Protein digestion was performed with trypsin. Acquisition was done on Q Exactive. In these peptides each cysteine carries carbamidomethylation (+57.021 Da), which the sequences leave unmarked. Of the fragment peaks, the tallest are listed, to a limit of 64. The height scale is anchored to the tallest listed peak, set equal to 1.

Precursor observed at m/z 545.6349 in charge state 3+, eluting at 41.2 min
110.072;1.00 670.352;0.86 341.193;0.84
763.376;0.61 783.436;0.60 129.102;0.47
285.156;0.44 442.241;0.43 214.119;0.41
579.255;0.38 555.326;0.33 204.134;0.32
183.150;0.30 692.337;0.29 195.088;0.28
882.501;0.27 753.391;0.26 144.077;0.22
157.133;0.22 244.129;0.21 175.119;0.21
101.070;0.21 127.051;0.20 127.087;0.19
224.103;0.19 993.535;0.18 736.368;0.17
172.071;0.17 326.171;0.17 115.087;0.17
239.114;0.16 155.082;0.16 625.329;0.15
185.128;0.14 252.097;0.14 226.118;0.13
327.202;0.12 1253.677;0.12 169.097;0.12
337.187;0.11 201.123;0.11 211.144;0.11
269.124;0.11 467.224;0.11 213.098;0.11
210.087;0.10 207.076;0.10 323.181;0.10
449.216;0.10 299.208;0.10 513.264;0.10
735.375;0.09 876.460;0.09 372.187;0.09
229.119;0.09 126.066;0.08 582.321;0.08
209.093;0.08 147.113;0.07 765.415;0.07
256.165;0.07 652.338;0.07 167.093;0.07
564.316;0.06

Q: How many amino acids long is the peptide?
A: 15 residues long.

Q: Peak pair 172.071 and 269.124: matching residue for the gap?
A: Delta = 97.053; match: proline (P) (residue mass 97.053).

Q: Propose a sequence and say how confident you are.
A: NGPIDKQVLDLTHGK - 0.99

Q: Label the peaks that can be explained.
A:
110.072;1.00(imm. H) 670.352;0.86(y6) 341.193;0.84(y3)
763.376;0.61(?) 783.436;0.60(y7) 129.102;0.47(y1-H2O)
285.156;0.44(?) 442.241;0.43(y4) 214.119;0.41(?)
579.255;0.38(?) 555.326;0.33(y5) 204.134;0.32(y2)
183.150;0.30(int(PI-CO)) 692.337;0.29(?) 195.088;0.28(int(HG))
882.501;0.27(y8) 753.391;0.26(b7) 144.077;0.22(a2)
157.133;0.22(?) 244.129;0.21(int(DK)) 175.119;0.21(?)
101.070;0.21(imm. Q) 127.051;0.20(?) 127.087;0.19(int(GP-CO))
224.103;0.19(?) 993.535;0.18(y9-NH3) 736.368;0.17(b7-NH3)
172.071;0.17(b2) 326.171;0.17(int(PID)) 115.087;0.17(?)
239.114;0.16(int(TH)) 155.082;0.16(int(GP)) 625.329;0.15(b6)
185.128;0.14(?) 252.097;0.14(b3-NH3) 226.118;0.13(?)
327.202;0.12(?) 1253.677;0.12(y11) 169.097;0.12(?)
337.187;0.11(?) 201.123;0.11(int(ID-CO)) 211.144;0.11(int(PI))
269.124;0.11(b3) 467.224;0.11(int(DLTH)) 213.098;0.11(?)
210.087;0.10(?) 207.076;0.10(?) 323.181;0.10(y3-H2O)
449.216;0.10(?) 299.208;0.10(?) 513.264;0.10(?)
735.375;0.09(b7-H2O) 876.460;0.09(?) 372.187;0.09(int(DKQ))
229.119;0.09(int(ID)) 126.066;0.08(?) 582.321;0.08(int(PIDKQ))
209.093;0.08(?) 147.113;0.07(y1) 765.415;0.07(?)
256.165;0.07(?) 652.338;0.07(y6-H2O) 167.093;0.07(int(HG-CO))
564.316;0.06(?)
Likely interfering peptide: AAAIAIGMTDR/2 at m/z 545.29, with y1 175.119, b3 214.119, b4 327.202, y5 579.255, y6 692.337, y7 763.376, y8 876.460